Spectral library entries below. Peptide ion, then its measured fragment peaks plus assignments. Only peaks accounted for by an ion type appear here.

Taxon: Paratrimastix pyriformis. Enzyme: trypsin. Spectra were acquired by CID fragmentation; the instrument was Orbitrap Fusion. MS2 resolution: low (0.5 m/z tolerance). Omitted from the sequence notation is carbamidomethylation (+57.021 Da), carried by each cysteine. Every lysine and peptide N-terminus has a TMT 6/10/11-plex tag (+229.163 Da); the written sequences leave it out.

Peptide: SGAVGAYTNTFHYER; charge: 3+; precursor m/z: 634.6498
376.3 310 y5^2
426.7 96 y6^2
460.0 198 b8-H2O^2
467.1 363 y3
468.7 339 b8^2
483.8 112 y7^2
534.3 359 y8^2
544.3 221 b4
567.3 289 b10-H2O^2
576.3 305 b10^2
601.2 394 b5
604.3 592 y4
628.8 444 prec-H2O^3
672.3 999 b6
673.4 98 b6 isotope
718.4 341 b12^2
751.4 420 y5
799.9 120 b13^2
835.4 429 b7
852.5 206 y6
864.4 217 b14^2
936.5 177 b8
966.5 254 y7
1050.5 187 b9
1067.4 263 y8
1068.3 83 y8 isotope
ID confidence: confident

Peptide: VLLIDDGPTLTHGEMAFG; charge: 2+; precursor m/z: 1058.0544
442.2 122 b2
555.3 125 b3
748.2 97 y7
783.4 311 b5
846.1 333 b14^2
849.2 150 y8
898.5 476 b6
911.5 635 b15^2
944.5 206 y9-H2O
947.2 999 b16^2
955.7 197 b7
956.5 86 b7 isotope
1020.5 432 b17^2
1153.6 128 b9
1217.6 320 y12
1218.8 119 y12 isotope
1248.7 118 b10-H2O
1332.7 202 y13
1504.9 136 b12
ID confidence: confident

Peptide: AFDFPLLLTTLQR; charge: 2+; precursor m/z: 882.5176
301.3 115 b1
448.2 55 b2
517.4 47 y4
563.3 660 b3
564.2 51 b3 isotope
618.4 32 y5
682.4 26 a4
710.4 170 b4
714.4 21 y6-NH3
731.3 49 y6
826.6 18 y7-H2O
844.6 41 y7
873.6 148 prec-H2O^2
920.4 51 b6
1033.6 112 b7
1054.6 233 y9
1055.6 51 y9 isotope
1146.9 123 b8
1183.7 42 y10-H2O
1202.0 999 y10
1316.8 96 y11
1463.9 95 y12
1590.1 29 b12
1590.9 24 b12 isotope
ID confidence: confident

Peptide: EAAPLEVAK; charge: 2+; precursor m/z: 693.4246
331.3 77 a1
359.3 239 b1
376.3 202 y1
402.3 64 a2
430.3 357 b2
447.3 215 y2
473.3 104 a3
501.3 663 b3
502.3 35 b3 isotope
546.4 188 y3
598.3 21 b4
675.4 127 y4
683.5 30 a5
684.4 105 prec-H2O^2
840.5 185 b6
867.6 18 y6-H2O
885.8 999 y6
939.6 151 b7
956.7 221 y7
1010.6 124 b8
1027.9 286 y8
ID confidence: confident

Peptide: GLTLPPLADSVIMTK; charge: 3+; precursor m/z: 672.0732
376.3 576 y1
377.3 23 y1 isotope
477.2 380 y2
478.2 43 y2 isotope
588.9 185 b10-H2O^2
590.4 129 y3-H2O
598.1 91 b10^2
608.3 396 y3
609.3 55 y3 isotope
614.4 212 b4
615.2 23 b4 isotope
638.5 999 b11-H2O^2
647.4 323 b11^2
703.8 919 b12^2
721.4 446 y4
769.5 426 b13^2
820.0 832 b14^2
864.7 29 y14^2
1293.9 35 b11
ID confidence: confident

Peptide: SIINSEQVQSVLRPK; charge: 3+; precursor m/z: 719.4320
317.2 128 b1
376.4 53 y1
402.4 54 a2
430.4 196 b2
431.4 35 b2 isotope
464.9 38 y6^2
473.3 470 y2
474.3 151 y2 isotope
529.1 76 y7^2
543.4 181 b3
544.4 44 b3 isotope
551.0 67 b8^2
578.5 78 y8^2
629.5 67 y3
642.6 298 y9^2
657.4 148 b4
713.8 293 prec-H2O^3
744.4 89 b5
750.8 143 y11^2
807.8 297 y12^2
841.5 40 y5
842.9 328 b13^2
864.4 456 y13^2
873.5 160 b6
874.5 96 b6 isotope
920.9 253 y14^2
928.6 115 y6
929.6 59 y6 isotope
1001.6 999 b7
1056.8 120 y7
1057.9 92 y7 isotope
1100.7 79 b8
1101.8 70 b8 isotope
1155.8 37 y8
ID confidence: confident